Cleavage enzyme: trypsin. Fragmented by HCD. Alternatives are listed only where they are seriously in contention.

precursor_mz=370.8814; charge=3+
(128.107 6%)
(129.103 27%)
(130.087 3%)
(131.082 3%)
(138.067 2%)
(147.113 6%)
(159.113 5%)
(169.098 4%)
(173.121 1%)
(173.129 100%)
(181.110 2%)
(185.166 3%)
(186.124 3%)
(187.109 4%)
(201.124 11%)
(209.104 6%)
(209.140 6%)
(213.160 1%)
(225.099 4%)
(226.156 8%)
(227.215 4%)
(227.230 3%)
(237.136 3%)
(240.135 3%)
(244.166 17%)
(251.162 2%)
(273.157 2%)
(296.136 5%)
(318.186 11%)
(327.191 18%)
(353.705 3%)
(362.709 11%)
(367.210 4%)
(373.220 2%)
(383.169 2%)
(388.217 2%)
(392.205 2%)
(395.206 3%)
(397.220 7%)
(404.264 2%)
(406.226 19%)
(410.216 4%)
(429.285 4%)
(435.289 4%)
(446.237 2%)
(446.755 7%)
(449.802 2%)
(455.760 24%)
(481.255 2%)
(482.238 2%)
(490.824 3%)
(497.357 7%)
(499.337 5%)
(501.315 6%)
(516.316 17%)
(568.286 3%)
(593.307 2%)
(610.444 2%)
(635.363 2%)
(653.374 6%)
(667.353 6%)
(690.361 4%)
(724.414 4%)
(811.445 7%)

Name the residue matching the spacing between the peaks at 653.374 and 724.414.
Difference 71.040, in line with alanine (A) (residue mass 71.037).

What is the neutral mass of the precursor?
Multiplying (m/z − 1.00728) by 3 gives a neutral mass of 1109.622 Da.

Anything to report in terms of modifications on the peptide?
No.

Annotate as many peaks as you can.
147.11 is y1, 244.17 is y2, 429.29 is y4, 516.32 is y5, 653.37 is y6, 327.19 is y6++, 724.41 is y7, 362.71 is y7++, 811.45 is y8, 406.23 is y8++, 455.76 is y9++, 201.12 is b2, 129.10 is y1-H2O, 130.09 is y1-NH3, 226.16 is y2-H2O, 635.36 is y6-H2O, 318.19 is y6-H2O++, 353.71 is y7-H2O++, 397.22 is y8-H2O++, 446.76 is y9-H2O++, 173.13 is a2, 159.11 is internal-VS-CO, 169.10 is internal-VS-H2O, 181.11 is internal-AH-CO, 185.17 is internal-IV-CO, 186.12 is internal-GK, 187.11 is internal-VS, 209.10 is internal-AH, 213.16 is internal-IV, 225.10 is internal-HS, 273.16 is internal-SGK, 296.14 is internal-SAH, 383.17 is internal-SAHS, 395.21 is internal-VSAH, 410.22 is internal-HSGK

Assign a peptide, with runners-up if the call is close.
SIVSAHSGKPK
How sure: 99%
Alternatives: nothing close

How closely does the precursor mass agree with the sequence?
Theoretical m/z 370.8804; mass error +2.8 ppm.

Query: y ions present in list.
y1, y2, y4, y5, y6, y7, y8 and y9.